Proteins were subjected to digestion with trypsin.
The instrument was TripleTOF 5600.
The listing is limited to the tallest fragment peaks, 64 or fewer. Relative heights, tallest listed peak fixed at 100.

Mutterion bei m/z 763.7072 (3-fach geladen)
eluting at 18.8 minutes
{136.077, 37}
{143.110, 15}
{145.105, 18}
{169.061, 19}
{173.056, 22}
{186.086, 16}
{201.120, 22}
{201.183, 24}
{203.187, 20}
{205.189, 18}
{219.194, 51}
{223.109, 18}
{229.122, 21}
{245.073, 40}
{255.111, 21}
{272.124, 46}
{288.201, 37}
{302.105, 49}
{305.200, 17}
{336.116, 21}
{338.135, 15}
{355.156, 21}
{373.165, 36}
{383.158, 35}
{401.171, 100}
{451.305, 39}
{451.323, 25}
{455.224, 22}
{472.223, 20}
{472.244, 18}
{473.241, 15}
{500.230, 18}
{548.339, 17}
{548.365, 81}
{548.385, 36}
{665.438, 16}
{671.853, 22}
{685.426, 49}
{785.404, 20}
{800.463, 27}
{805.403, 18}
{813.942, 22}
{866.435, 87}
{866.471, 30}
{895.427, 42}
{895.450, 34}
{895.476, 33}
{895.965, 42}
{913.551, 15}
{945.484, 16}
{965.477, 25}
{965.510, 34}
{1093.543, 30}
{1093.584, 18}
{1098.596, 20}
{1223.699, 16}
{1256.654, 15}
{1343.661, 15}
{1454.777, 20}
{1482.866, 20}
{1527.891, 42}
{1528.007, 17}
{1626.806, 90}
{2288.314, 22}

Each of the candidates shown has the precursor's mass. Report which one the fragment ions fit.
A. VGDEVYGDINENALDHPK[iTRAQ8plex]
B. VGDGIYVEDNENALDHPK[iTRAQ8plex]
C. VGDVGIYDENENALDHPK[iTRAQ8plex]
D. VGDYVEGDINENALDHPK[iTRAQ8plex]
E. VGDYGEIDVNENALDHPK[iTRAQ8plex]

A. Matched ions (b and y): 11 for A, 6 for B, 6 for C, 8 for D and 6 for E.

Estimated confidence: 0.99
Peak annotations:
136.077: immonium Y
272.124: b3
336.116: YGD internal
383.158: b4-H2O
401.171: b4
451.323: y1
500.230: b5
548.365: y2
685.426: y3
785.404: y11++
800.463: y4
805.403: y12-NH3++
895.450: y13++
913.551: y5
1098.596: y7
1454.777: y10
1626.806: y12